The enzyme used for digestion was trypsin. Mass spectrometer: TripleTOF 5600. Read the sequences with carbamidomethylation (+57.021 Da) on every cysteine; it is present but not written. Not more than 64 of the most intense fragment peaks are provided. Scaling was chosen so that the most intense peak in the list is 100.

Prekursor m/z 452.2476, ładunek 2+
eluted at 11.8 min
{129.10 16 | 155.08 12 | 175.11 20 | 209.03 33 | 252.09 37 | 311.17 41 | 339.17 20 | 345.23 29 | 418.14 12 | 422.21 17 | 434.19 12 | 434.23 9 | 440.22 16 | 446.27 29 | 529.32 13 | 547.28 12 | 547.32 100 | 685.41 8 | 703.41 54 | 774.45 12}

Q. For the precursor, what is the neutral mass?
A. The neutral mass is 902.481 Da, from (m/z − 1.00728) × 2.

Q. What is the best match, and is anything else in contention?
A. EAGVTTAVR
Match probability: 99%
Other candidates: -

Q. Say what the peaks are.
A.
| m/z | ion |
|---|---|
| 345.23 | y3 |
| 446.27 | y4 |
| 547.32 | y5 |
| 703.41 | y7 |
| 774.45 | y8 |
| 339.17 | b4-H2O |
| 440.22 | b5-H2O |

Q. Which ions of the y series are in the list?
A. y3, y4, y5, y7 and y8.